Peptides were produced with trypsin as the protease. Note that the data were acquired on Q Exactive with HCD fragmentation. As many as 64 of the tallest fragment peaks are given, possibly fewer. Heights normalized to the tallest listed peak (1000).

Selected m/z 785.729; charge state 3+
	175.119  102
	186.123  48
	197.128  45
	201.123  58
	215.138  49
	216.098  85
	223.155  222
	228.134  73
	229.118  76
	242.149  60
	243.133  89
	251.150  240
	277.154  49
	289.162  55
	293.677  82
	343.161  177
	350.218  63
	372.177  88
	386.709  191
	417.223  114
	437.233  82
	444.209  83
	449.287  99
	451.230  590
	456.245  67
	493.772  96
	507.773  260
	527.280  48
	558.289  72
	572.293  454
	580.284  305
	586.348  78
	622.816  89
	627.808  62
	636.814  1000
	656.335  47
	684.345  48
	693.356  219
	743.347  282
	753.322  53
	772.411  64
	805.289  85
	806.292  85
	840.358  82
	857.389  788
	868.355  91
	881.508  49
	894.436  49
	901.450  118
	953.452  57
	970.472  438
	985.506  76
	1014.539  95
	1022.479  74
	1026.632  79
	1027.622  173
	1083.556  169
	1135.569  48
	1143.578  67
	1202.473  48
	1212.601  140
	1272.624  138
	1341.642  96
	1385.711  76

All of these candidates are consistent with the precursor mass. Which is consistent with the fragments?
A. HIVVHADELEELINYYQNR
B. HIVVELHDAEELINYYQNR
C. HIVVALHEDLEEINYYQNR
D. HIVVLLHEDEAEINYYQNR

Answer: A
b and y ions with a match: 28 for A, 22 for B, 16 for C and 13 for D.

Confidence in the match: 99%
Explained peaks: y1 (175.119); y2 (289.162); y3 (417.223); y4 (580.284); y5 (743.347); y5(2+) (372.177); y6 (857.389); y7 (970.472); y8 (1083.556); y9 (1212.601); y10 (1341.642); b2 (251.150); b3 (350.218); b4 (449.287); b5 (586.348); b5(2+) (293.677); b7 (772.411); b7(2+) (386.709); b8 (901.450); b8(2+) (451.230); b9 (1014.539); b9(2+) (507.773); b10 (1143.578); b10(2+) (572.293); b11 (1272.624); b11(2+) (636.814); b12 (1385.711); b12(2+) (693.356); y6-NH3 (840.358); y7-NH3 (953.452); b11-H2O(2+) (627.808); b12-H2O(2+) (684.345); a2 (223.155); int. EL-CO (215.138); int. IN (228.134); int. EL (243.133)